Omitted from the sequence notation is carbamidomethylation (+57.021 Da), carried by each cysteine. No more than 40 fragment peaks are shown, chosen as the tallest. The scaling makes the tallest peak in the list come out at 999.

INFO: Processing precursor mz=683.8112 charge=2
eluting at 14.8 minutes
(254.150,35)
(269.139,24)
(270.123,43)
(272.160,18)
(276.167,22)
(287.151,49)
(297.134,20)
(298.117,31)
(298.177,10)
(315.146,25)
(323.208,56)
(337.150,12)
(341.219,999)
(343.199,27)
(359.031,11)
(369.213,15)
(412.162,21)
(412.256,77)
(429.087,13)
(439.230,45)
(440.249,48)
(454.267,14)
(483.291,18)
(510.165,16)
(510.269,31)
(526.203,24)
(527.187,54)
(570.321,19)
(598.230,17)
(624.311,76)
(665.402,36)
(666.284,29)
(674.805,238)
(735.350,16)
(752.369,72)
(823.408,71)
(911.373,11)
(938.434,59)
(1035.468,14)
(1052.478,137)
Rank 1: QWNDAQNAYTR, 0.99
PTMs: none
Monoisotopic mass: 1365.6062 Da
Precursor mass error: +1.2 ppm
Share of listed intensity explained: 40%
From protein: prolyl oligopeptidase (MXAN_3129, Q1D7P1)
Measured neutral mass: 1365.608 Da
Peaks accounted for: 276.167 is y2 | 439.230 is y3 | 510.269 is y4 | 624.311 is y5 | 752.369 is y6 | 823.408 is y7 | 938.434 is y8 | 1052.478 is y9 | 315.146 is b2 | 735.350 is y6-NH3 | 297.134 is b2-H2O | 298.117 is b2-NH3 | 412.162 is b3-NH3 | 526.203 is b4-H2O | 527.187 is b4-NH3 | 598.230 is b5-NH3 | 911.373 is b8-NH3 | 287.151 is a2 | 674.805 is precursor-H2O^2+

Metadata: Organism: Myxococcus xanthus DK 1622. Sample details: strain: DK1622 background; material: cells. Proteins were proteolysed with trypsin. The spectra come from Orbitrap Exploris 480, and fragmentation was by HCD.